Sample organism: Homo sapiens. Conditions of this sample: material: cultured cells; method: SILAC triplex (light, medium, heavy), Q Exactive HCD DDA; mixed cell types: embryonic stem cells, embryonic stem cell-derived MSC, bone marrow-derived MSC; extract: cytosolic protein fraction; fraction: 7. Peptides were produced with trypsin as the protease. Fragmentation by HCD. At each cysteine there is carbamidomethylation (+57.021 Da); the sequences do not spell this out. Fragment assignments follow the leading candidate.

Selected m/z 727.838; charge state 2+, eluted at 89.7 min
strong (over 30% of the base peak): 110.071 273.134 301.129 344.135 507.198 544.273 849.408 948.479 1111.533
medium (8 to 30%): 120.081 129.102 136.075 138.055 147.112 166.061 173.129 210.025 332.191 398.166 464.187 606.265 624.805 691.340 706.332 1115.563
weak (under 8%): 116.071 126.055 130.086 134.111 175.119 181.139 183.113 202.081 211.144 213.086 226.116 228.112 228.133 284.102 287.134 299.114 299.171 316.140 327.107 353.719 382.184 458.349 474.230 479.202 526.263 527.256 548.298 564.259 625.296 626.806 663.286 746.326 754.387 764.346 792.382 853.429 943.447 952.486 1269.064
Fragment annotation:
imm. H	110.071
imm. F	120.081
y1-H2O	129.102
y1-NH3	130.086
imm. Y	136.075
y1	147.112
int(PD)	213.086
int(HY-CO)	273.134
int(HY)	301.129
a2	316.140
y3	332.191
b2	344.135
int(PDGQ)	398.166
a3	479.202
b3	507.198
y5-H2O	526.263
y5	544.273
b4	606.265
y11^2+	624.805
b5	663.286
y6	691.340
b6-H2O	746.326
y7	792.382
y8	849.408
y9	948.479
y10	1111.533
Proposed sequence: (carb)-YHYVGTFPDGQK
Posterior probability: 0.99
PTMs: carbamylation on the N-terminus
Explained intensity: 78%
Protein's organism: Homo sapiens
Order not shown by the fragments: P8-D9, G10-Q11